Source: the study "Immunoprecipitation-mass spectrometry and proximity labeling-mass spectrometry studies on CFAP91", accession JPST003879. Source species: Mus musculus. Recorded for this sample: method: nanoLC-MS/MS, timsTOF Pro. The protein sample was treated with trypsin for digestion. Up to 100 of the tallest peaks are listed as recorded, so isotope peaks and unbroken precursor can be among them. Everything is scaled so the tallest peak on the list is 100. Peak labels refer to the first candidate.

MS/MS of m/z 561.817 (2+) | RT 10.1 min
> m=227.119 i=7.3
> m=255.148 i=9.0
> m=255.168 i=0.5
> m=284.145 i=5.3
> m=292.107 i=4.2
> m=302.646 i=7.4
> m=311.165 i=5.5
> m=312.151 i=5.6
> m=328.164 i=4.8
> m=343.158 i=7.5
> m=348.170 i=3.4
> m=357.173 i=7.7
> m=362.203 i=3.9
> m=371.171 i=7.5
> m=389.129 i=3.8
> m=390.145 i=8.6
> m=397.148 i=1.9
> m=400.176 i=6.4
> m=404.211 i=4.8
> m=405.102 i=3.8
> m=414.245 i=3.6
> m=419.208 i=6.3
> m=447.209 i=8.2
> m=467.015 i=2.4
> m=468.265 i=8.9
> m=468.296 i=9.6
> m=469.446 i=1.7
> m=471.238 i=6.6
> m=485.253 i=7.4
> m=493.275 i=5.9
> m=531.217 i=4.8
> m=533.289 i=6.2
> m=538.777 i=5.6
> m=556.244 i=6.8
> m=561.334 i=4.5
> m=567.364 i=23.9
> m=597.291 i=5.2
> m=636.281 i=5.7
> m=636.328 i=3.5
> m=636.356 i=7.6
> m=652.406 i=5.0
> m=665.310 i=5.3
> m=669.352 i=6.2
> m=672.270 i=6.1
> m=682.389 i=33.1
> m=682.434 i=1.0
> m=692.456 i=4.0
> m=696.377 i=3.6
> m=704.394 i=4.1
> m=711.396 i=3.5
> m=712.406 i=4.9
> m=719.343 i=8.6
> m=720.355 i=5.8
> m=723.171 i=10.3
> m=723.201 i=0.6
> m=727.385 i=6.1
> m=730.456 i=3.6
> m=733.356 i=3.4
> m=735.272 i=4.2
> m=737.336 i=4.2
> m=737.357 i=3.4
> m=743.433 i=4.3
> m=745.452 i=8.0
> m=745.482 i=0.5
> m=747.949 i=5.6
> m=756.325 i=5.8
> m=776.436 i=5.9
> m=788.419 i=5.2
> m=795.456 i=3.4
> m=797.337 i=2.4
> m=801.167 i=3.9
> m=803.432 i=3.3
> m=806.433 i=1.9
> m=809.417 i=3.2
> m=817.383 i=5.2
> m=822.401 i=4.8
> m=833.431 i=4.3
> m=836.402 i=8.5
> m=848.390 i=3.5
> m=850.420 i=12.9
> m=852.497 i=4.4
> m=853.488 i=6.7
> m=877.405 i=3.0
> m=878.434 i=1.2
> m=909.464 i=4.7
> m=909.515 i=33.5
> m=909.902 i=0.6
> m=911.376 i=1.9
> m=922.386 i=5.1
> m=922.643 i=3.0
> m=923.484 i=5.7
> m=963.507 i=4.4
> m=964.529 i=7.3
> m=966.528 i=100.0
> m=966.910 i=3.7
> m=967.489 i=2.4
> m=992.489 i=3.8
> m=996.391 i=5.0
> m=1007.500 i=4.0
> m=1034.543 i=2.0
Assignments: no assignments
Possible identities: no reliable match
Observed mass: 1121.619 Da